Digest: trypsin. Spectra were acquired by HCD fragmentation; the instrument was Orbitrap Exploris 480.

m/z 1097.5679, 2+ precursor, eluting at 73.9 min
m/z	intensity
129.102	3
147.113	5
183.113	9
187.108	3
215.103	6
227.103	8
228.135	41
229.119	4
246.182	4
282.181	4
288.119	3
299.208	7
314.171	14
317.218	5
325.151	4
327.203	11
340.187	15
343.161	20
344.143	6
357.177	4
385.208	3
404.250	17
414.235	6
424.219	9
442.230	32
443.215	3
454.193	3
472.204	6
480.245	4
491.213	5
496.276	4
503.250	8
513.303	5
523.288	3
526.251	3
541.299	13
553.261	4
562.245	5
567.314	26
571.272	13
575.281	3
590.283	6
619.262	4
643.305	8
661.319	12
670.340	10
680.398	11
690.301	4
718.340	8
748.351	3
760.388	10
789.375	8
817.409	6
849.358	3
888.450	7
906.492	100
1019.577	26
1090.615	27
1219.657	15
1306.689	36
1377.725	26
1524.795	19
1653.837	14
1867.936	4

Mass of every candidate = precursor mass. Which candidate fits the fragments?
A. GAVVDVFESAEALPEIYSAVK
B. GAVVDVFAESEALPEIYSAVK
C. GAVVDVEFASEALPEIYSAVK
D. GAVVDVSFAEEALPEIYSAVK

GAVVDVEFASEALPEIYSAVK, candidate C. Matches among the b and y ions: 18 for A, 18 for B, 22 for C and 16 for D.

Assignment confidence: 0.99
Ions assigned:
129.10	y(1)-18
147.11	y(1)
187.11	int(VD-28)
215.10	int(VD)
227.10	int(PE)
228.14	b(3)
229.12	int(VE)
246.18	y(2)
282.18	int(ALP)
288.12	int(ASE)
299.21	y(3)-18
314.17	int(VVD)
317.22	y(3)
327.20	b(4)
340.19	int(LPE)
344.14	int(DVE)
385.21	int(AVVD)
404.25	y(4)
414.24	a(5)
424.22	b(5)-18
442.23	b(5)
443.22	int(VDVE)
491.21	int(DVEF)
503.25	int(PEIY)
513.30	a(6)
523.29	b(6)-18
541.30	b(6)
567.31	y(5)
590.28	int(PEIYS)
661.32	int(PEIYSA)
670.34	b(7)
680.40	y(6)
817.41	b(8)
888.45	b(9)
906.49	y(8)
1019.58	y(9)
1090.62	y(10)
1219.66	y(11)
1306.69	y(12)
1377.73	y(13)
1524.80	y(14)
1653.84	y(15)
1867.94	y(17)